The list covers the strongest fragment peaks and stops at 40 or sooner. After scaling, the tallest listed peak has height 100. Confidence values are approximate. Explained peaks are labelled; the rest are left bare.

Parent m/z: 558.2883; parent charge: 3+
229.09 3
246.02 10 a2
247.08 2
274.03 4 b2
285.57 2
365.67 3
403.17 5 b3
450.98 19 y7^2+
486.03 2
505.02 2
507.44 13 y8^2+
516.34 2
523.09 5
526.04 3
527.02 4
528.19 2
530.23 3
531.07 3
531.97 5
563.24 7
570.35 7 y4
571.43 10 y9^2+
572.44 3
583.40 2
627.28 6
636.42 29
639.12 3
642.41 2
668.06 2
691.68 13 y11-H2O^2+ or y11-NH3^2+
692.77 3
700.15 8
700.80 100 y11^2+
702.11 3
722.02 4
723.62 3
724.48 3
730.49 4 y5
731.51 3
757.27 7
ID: C[Carbamidomethyl]LEEQLGLC[Carbamidomethyl]PLK[Carbamidomethyl]R
Conf.: likely, 70%
Precursor neutral mass: 1671.843 Da

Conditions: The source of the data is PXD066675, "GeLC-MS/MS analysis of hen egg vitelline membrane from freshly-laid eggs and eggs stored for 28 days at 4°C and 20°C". Species: Gallus gallus. Sample details: strain: Lohmann Tradition laying hens; material: egg vitelline membrane; time: 28 days storage; treatment: storage at 4 °C. Proteins were digested with trypsin. Note that the instrument was LTQ Orbitrap Velos. MS2 resolution: low (0.5 m/z tolerance).